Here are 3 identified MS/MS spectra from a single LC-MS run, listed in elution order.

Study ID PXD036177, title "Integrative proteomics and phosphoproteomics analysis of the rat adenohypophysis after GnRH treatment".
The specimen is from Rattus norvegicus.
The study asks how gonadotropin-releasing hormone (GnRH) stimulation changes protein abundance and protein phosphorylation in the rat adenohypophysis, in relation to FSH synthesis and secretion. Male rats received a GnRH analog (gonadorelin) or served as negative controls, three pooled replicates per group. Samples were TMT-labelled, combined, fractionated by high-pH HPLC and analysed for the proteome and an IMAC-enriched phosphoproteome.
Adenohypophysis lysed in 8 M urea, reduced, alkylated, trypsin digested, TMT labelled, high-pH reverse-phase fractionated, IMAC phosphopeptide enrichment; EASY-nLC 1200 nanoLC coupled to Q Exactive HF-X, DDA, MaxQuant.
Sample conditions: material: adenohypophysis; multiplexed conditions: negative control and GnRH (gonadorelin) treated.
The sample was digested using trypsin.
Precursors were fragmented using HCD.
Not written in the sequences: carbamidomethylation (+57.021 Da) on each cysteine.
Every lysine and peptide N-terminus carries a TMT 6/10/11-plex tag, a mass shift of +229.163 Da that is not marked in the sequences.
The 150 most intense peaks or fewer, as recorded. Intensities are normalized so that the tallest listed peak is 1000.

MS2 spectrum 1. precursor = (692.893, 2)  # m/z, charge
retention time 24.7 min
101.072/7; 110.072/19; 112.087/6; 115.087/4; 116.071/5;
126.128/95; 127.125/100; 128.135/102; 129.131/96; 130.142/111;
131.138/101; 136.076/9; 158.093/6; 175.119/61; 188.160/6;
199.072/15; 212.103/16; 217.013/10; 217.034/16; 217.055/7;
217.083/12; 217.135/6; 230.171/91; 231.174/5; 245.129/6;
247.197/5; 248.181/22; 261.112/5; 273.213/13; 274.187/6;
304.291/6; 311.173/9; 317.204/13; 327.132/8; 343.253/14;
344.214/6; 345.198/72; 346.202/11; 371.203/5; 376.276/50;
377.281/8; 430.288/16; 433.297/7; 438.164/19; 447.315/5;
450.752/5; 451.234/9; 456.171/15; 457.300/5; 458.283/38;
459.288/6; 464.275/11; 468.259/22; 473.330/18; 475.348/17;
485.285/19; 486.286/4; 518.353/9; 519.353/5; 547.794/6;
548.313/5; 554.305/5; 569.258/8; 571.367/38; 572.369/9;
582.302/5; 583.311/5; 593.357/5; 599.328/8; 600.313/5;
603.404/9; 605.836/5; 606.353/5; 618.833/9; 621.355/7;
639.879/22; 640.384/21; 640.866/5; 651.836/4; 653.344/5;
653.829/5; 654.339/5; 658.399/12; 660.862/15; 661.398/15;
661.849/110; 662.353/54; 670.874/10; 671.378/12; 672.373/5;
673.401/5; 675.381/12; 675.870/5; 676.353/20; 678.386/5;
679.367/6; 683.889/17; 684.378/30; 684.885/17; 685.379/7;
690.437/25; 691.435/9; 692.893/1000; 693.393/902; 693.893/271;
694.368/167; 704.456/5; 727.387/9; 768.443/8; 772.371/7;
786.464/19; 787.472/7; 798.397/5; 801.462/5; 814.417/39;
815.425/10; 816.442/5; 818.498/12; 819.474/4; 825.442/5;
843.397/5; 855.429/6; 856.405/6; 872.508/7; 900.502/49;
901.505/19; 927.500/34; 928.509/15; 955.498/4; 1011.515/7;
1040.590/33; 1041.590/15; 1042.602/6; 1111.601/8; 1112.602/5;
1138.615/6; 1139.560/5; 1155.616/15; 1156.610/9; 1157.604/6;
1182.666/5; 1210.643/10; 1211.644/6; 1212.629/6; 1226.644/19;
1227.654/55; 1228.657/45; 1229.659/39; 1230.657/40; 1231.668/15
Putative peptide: DIISQNPNVR (99%)
Cleavages seen: 8 of 9
Fragment assignments: 101.072: imm(Q); 112.087: imm(R-NH3); 126.128: tag reporter; 127.125: tag reporter; 128.135: tag reporter; 129.131: tag reporter; 130.142: tag reporter; 131.138: tag reporter; 158.093: y1-NH3; 175.119: y1; 230.171: cleaved tag; 231.174: cleaved tag 13C; 274.187: y2; 311.173: internal PNV; 317.204: a1; 345.198: b1; 346.202: b1 13C; 371.203: y3-NH3; 430.288: a2; 458.283: b2; 459.288: b2 13C; 468.259: y4-NH3; 485.285: y4; 486.286: y4 13C; 571.367: b3; 572.369: b3 13C; 582.302: y5-NH3; 599.328: y5; 658.399: b4; 683.889: parent-H2O++; 684.378: parent-NH3++; 684.885: parent-NH3++ 13C; 692.893: parent++; 693.393: parent++ 13C; 693.893: parent++ 13C2; 727.387: y6; 768.443: b5-H2O; 786.464: b5; 787.472: b5 13C; 814.417: y7; 815.425: y7 13C; 872.508: a6; 900.502: b6; 901.505: b6 13C; 927.500: y8; 928.509: y8 13C; 1040.590: y9; 1041.590: y9 13C; 1042.602: y9 13C2; 1111.601: b8; 1112.602: b8 13C

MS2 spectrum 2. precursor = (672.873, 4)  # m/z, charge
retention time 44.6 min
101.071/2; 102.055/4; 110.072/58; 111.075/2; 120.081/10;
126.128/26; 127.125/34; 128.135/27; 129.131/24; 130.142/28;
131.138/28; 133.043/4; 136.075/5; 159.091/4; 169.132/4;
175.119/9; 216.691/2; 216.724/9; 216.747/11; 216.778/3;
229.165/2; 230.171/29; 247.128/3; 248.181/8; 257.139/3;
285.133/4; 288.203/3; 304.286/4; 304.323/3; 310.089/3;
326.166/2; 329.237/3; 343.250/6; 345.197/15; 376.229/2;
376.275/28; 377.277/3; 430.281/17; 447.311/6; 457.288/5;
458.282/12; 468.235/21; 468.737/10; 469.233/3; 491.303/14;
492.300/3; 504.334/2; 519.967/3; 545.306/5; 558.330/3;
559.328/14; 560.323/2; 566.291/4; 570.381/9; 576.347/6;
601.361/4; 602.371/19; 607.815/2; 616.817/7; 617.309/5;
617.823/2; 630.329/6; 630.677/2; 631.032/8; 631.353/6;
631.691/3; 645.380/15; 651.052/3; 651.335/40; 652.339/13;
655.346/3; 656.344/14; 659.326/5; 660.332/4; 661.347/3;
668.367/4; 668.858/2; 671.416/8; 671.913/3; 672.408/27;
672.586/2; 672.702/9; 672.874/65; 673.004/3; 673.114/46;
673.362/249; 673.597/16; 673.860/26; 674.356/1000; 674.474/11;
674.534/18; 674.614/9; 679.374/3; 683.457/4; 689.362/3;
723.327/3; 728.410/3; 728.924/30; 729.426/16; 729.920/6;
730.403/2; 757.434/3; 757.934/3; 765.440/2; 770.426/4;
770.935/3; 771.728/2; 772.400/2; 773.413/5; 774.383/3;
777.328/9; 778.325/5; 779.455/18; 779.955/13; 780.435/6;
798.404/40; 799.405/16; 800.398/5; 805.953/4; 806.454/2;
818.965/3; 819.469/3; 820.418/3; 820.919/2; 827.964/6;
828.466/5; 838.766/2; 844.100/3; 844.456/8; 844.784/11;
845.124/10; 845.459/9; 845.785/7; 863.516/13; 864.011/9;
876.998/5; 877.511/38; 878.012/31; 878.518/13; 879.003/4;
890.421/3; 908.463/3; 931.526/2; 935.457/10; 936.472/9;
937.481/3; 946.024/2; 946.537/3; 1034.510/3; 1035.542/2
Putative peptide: INILGEKDDTPVHFCDK (99%)
Cleavages seen: 12 of 16
Fragment assignments: 102.055: imm(E); 110.072: imm(H); 111.075: imm(H) 13C; 120.081: imm(F); 126.128: tag reporter; 127.125: tag reporter; 128.135: tag reporter; 129.131: tag reporter; 130.142: tag reporter; 131.138: tag reporter; 133.043: imm(C(cam)); 230.171: cleaved tag; 257.139: internal HF-CO; 285.133: internal HF; 326.166: y3++; 343.250: b1; 376.275: y1; 377.277: y1 13C; 457.288: b2; 468.235: y5++; 468.737: y5++ 13C; 491.303: y2; 566.291: y7++; 570.381: b3; 607.815: y8-H2O++; 616.817: y8++; 631.032: b13+++; 651.335: y3; 652.339: y3 13C; 668.367: parent-H2O++++; 672.874: parent++++; 683.457: b4; 689.362: internal KDDT; 723.327: y10-NH3++; 728.924: b9++; 729.426: b9++ 13C; 771.728: b16+++; 779.455: b10++; 779.955: b10++ 13C; 798.404: y4; 799.405: y4 13C; 818.965: b11-H2O++; 819.469: b11-NH3++; 827.964: b11++; 828.466: b11++ 13C; 877.511: b12++; 878.012: b12++ 13C; 878.518: b12++ 13C2; 935.457: y5; 946.024: b13++; 1034.510: y6

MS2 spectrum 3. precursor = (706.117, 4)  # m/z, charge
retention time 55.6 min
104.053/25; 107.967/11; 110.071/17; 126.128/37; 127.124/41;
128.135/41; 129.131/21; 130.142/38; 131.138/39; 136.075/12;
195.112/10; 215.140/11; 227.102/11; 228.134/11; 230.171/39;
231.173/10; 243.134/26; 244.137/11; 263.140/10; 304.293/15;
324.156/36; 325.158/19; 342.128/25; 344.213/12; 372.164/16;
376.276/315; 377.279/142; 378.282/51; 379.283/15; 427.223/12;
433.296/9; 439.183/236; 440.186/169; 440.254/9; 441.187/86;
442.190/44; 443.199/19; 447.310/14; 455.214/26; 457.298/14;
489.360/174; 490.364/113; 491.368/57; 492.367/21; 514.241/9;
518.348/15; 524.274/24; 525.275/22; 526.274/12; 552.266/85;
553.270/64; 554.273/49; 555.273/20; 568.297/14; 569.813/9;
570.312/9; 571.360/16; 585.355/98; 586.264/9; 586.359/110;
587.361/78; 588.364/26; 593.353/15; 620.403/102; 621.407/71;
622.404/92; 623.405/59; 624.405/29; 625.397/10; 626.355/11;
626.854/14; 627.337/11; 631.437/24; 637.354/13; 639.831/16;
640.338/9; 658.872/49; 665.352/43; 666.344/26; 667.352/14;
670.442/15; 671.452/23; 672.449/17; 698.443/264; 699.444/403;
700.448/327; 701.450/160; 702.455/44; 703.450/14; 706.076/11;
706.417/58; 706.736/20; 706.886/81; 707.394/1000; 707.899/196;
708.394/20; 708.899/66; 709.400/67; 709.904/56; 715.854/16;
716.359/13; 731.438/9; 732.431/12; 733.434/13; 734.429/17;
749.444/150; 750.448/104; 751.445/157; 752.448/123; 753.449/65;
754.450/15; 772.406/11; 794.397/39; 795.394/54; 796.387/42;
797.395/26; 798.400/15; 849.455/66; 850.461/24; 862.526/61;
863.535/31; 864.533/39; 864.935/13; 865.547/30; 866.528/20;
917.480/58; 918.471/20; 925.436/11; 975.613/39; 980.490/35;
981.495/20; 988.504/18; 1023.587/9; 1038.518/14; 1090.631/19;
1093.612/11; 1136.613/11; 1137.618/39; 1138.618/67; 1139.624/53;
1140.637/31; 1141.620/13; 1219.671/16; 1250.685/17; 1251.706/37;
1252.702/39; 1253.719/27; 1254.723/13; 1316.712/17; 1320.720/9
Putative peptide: EVIYDMLNALAAYHAPEEADK (99%)
Cleavages seen: 10 of 20
Fragment assignments: 104.053: imm(M); 110.071: imm(H); 126.128: tag reporter; 127.124: tag reporter; 128.135: tag reporter; 129.131: tag reporter; 130.142: tag reporter; 131.138: tag reporter; 136.075: imm(Y); 230.171: cleaved tag; 231.173: cleaved tag 13C; 376.276: y1; 377.279: y1 13C; 378.282: y1 13C2; 379.283: y1 13C3; 571.360: b3; 715.854: y11++; 716.359: y11++ 13C; 734.429: b4; 772.406: y12++; 849.455: b5; 850.461: b5 13C; 864.935: y14++; 917.480: y6; 980.490: b6; 981.495: b6 13C; 988.504: y7